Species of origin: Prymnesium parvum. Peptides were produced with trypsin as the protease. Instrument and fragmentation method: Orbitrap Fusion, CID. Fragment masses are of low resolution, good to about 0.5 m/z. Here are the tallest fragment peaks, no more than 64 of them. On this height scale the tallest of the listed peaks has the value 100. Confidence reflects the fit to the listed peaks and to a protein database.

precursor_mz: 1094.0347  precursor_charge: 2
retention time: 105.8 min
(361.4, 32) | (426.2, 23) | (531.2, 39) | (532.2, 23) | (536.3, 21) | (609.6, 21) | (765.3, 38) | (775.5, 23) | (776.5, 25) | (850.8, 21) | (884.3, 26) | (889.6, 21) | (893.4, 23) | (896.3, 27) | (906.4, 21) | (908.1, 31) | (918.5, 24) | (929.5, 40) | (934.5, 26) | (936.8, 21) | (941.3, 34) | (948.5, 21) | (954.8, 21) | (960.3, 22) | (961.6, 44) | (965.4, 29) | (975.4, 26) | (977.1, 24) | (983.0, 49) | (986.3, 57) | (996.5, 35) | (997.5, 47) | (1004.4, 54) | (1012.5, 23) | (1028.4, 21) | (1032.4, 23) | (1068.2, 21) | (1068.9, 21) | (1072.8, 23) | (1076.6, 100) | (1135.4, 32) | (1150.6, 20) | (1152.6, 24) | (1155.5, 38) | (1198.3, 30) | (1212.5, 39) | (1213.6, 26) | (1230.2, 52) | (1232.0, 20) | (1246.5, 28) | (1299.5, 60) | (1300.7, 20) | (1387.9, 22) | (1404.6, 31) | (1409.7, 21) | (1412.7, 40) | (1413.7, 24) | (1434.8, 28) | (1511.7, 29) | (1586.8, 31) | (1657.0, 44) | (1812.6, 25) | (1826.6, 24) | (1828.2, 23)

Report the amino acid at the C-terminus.
Arginine [R].

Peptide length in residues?
Number of residues: 21.

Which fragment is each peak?
| m/z | ion |
|---|---|
| 361.4 | y3 |
| 531.2 | y5 |
| 765.3 | y7 |
| 896.3 | y8 |
| 997.5 | y9 |
| 1155.5 | y11 |
| 1212.5 | y12 |
| 1299.5 | y13 |
| 1412.7 | y14 |
| 1511.7 | y15 |
| 775.5 | b7 |
| 975.4 | b9 |
| 1032.4 | b10 |
| 1657.0 | b16 |
| 889.6 | y18-H2O²⁺ |
| 1404.6 | b14-H2O |
| 1213.6 | y12 13C |
| 1300.7 | y13 13C |
| 1413.7 | y14 13C |

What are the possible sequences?
DLYANVVLSGGTTMYAGIADR [very high]

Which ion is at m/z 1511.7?
m/z 1511.7 = y15; the last 15 residues (VLSGGTTMYAGIADR), charge 1+.

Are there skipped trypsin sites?
Missed sites: 0.

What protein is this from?
Actin (AB1Y20_020685, A0AB34JY50), residues 338 to 358; the same sequence is also encoded elsewhere (other genes: 2).